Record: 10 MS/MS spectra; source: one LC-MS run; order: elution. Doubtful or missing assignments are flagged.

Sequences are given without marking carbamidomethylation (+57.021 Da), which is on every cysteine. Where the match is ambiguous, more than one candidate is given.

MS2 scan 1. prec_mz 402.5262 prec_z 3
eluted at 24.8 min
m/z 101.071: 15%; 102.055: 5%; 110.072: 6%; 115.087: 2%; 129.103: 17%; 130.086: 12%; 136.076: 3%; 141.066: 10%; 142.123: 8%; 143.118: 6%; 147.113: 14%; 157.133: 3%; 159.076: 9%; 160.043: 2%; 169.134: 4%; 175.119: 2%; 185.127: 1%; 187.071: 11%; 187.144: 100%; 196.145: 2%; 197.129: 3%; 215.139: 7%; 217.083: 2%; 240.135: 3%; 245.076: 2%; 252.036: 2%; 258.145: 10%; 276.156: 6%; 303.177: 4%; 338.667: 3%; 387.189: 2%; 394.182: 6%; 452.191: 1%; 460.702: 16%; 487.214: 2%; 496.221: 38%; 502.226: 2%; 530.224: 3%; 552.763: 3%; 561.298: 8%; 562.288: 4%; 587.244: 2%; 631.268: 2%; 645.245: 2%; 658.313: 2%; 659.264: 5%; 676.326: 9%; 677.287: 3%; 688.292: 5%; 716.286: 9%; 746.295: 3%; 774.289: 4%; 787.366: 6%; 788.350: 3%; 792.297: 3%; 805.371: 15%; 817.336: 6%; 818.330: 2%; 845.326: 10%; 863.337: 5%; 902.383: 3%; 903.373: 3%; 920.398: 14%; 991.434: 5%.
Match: TIADEDREEK
Probability: 99%
PTMs: none
Neutral mass: 1204.557 Da
Fragment matches: 187.14 = a2; 496.22 = y8++; 129.10 = y1-H2O; 460.70 = y7++; 805.37 = y6; 920.40 = y7; 147.11 = y1; 130.09 = y1-NH3; 187.07 = int. AD; 258.15 = y2-H2O; 676.33 = y5; 159.08 = int. AD-CO; 561.30 = y4; 215.14 = b2; 276.16 = y2; 394.18 = y6-H2O++; 787.37 = y6-H2O; 102.06 = immonium E; 991.43 = y8; 530.22 = int. EDRE; 902.38 = y7-H2O; 788.35 = y6-NH3; 197.13 = b2-H2O; 903.37 = y7-NH3; 157.13 = int. IA-CO; 338.67 = y5++; 552.76 = y9++; 217.08 = int. DE-CO; 245.08 = int. DE; 387.19 = y3-H2O; 658.31 = y5-H2O; 487.21 = y8-H2O++; 452.19 = y7-NH3++; 185.13 = int. IA

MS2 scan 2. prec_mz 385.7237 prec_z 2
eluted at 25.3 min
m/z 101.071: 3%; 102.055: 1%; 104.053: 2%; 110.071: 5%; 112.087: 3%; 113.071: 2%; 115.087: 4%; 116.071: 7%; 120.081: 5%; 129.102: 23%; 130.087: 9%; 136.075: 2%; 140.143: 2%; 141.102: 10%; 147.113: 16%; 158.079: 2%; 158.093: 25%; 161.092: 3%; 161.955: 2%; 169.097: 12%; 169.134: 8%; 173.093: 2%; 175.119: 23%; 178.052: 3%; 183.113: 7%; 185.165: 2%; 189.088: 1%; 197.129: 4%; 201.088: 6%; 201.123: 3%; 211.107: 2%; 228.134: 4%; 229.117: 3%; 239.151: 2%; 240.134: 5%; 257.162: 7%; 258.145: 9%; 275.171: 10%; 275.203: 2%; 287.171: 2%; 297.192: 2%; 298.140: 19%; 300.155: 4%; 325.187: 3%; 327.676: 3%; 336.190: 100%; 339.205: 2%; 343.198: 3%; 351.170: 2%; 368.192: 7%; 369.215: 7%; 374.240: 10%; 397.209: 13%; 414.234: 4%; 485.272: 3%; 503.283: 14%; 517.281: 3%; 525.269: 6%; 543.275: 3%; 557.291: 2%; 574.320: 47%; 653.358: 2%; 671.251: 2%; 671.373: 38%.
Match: VPAEVQK
Probability: 99%
PTMs: none
Neutral mass: 769.433 Da
Fragment matches: 336.19 = y6++; 574.32 = y5; 671.37 = y6; 129.10 = y1-H2O; 298.14 = int. PAE; 147.11 = y1; 503.28 = y4; 397.21 = b4; 169.10 = int. PA; 374.24 = y3; 275.17 = y2; 141.10 = int. PA-CO; 130.09 = y1-NH3; 258.15 = y2-NH3; 169.13 = a2; 369.22 = a4; 257.16 = y2-H2O; 201.09 = int. AE; 525.27 = int. PAEVQ; 300.16 = int. AEV; 228.13 = int. VQ; 197.13 = b2; 201.12 = int. EV-CO; 229.12 = int. EV; 101.07 = immonium Q; 327.68 = y6-NH3++; 485.27 = y4-H2O; 211.11 = int. EV-H2O; 557.29 = y5-NH3; 653.36 = y6-H2O; 173.09 = int. AE-CO; 102.06 = immonium E

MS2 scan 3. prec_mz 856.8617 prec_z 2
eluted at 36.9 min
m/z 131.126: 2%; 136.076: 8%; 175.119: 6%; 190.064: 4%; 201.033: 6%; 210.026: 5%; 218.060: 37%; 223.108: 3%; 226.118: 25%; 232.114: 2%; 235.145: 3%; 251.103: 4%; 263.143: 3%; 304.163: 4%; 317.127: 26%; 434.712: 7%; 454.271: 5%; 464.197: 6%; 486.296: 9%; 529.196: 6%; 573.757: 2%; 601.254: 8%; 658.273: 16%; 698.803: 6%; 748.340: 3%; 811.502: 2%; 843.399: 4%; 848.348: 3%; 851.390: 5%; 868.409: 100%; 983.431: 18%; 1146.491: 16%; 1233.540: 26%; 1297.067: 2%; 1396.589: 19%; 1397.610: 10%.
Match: GCVYSYDPIGHCER
Probability: 99%
PTMs: only the fixed ones
Neutral mass: 1711.709 Da
Fragment matches: 868.41 = y7; 218.06 = b2; 1233.54 = y10; 317.13 = b3; 1396.59 = y11; 983.43 = y8; 658.27 = y5; 1146.49 = y9; 601.25 = y4; 136.08 = immonium Y; 434.71 = y7++; 698.80 = y11++; 529.20 = int. YSYD; 464.20 = y3; 175.12 = y1; 851.39 = y7-NH3; 304.16 = y2; 251.10 = int. YS; 190.06 = a2; 748.34 = y12++; 223.11 = int. YS-CO; 848.35 = precursor-NH3++; 573.76 = y9++

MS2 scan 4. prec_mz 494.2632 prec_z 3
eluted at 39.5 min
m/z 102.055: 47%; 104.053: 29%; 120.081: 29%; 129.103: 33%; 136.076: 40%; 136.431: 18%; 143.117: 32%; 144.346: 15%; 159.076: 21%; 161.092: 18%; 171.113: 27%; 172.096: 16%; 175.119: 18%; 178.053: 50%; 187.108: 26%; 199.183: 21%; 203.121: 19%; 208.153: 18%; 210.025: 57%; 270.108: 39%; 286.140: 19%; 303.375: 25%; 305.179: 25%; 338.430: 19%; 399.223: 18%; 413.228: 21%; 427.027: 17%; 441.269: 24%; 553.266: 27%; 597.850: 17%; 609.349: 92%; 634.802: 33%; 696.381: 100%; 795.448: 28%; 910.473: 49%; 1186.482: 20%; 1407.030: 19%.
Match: ASELGLDVSPVHTR
Probability: 99%
PTMs: none
Neutral mass: 1479.768 Da
Fragment matches: 696.38 = y6; 609.35 = y5; 910.47 = y8; 102.06 = immonium E; 270.11 = b3-H2O; 795.45 = y7; 305.18 = y5++; 413.23 = y3; 159.08 = b2; 286.14 = int. GLD; 399.22 = int. LGLD; 175.12 = y1

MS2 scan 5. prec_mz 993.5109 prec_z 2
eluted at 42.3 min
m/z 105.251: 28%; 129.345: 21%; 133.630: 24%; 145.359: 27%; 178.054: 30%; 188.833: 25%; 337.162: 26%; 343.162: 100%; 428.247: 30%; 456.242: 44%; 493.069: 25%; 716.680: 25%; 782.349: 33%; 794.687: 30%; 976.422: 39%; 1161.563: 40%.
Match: LNDLIQQNEQSQSLVEK
Probability: 60%
Neutral mass: 1985.007 Da
Fragment matches: 343.16 = b3; 456.24 = b4; 1161.56 = y10; 428.25 = a4

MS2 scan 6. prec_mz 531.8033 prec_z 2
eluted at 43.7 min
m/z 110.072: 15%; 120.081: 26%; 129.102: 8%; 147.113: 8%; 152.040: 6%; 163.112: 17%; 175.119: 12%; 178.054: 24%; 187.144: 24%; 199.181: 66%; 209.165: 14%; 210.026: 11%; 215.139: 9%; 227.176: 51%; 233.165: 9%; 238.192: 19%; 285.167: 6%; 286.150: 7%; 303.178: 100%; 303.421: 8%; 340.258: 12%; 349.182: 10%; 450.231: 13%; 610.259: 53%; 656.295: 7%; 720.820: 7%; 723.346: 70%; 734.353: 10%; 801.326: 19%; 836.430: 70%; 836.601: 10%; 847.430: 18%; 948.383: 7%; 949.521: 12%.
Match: LLILCTSSR
Probability: 99%
PTMs: only the fixed ones
Neutral mass: 1061.592 Da
Fragment matches: 723.35 = y6; 836.43 = y7; 199.18 = a2; 610.26 = y5; 227.18 = b2; 209.17 = b2-H2O; 450.23 = y4; 340.26 = b3; 175.12 = y1; 949.52 = y8; 349.18 = y3

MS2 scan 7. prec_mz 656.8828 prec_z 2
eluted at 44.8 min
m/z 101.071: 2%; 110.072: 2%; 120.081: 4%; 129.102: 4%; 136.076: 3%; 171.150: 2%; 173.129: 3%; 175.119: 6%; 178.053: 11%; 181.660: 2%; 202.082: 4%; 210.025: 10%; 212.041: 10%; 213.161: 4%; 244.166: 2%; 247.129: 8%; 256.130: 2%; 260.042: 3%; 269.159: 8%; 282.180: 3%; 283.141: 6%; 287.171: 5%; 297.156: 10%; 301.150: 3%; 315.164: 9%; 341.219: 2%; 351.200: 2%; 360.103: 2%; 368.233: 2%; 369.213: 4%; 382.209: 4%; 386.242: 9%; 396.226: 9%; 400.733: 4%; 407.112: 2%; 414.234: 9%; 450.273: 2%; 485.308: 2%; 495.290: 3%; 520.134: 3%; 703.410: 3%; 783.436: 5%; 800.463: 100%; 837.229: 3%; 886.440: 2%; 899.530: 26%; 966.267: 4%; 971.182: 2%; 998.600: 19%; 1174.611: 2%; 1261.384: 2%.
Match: GGSIVVPGTGTLVR
Probability: 90%
PTMs: none
Neutral mass: 1311.751 Da
Fragment matches: 800.46 = y8; 899.53 = y9; 998.60 = y10; 297.16 = b4-H2O; 396.23 = b5-H2O; 386.24 = a5; 315.16 = b4; 414.23 = b5; 175.12 = y1; 287.17 = a4; 783.44 = y8-NH3; 400.73 = y8++; 202.08 = b3; 213.16 = int. IV; 703.41 = y7; 495.29 = b6-H2O; 256.13 = int. PGT; 450.27 = y9++

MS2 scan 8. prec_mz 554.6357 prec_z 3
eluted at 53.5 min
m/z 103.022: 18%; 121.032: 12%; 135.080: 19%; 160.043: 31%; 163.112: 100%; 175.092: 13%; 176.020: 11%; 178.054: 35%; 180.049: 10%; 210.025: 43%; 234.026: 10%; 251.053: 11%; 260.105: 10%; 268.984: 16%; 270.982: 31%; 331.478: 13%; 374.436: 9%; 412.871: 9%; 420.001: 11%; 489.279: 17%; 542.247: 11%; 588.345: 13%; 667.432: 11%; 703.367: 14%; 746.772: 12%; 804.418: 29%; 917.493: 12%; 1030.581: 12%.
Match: AMGASTILITDVVQSR
Probability: 90%
PTMs: none
Neutral mass: 1660.885 Da
Fragment matches: 804.42 = y7; 489.28 = y4; 703.37 = y6; 175.09 = a2; 588.35 = y5; 1030.58 = y9; 917.49 = y8; 260.11 = b3

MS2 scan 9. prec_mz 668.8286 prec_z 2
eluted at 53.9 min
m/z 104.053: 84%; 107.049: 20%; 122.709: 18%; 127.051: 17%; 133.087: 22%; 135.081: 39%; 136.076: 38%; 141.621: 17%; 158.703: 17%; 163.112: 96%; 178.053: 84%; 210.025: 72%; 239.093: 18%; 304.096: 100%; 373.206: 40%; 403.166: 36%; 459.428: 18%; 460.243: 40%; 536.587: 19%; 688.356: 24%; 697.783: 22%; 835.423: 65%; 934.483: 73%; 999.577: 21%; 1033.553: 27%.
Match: DGMVVFLDSPEK
Probability: 99%
PTMs: none
Neutral mass: 1335.643 Da
Fragment matches: 304.10 = b3; 104.05 = immonium M; 934.48 = y8; 835.42 = y7; 373.21 = y3; 460.24 = y4; 403.17 = b4; 1033.55 = y9; 688.36 = y6

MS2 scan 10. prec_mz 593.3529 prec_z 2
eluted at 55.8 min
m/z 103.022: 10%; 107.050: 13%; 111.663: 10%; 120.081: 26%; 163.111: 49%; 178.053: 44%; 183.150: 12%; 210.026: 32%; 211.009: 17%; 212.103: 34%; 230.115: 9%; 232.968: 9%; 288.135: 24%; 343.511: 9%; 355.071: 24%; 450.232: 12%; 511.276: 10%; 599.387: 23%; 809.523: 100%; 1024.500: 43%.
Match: GTAFPLPTILR
Probability: 90%
PTMs: none
Neutral mass: 1184.691 Da
Fragment matches: 809.52 = y7; 212.10 = b3-H2O; 120.08 = immonium F; 599.39 = y5; 230.12 = b3

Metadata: The proteins had been digested by trypsin. Fragment spectra were generated by HCD and measured on Q Exactive.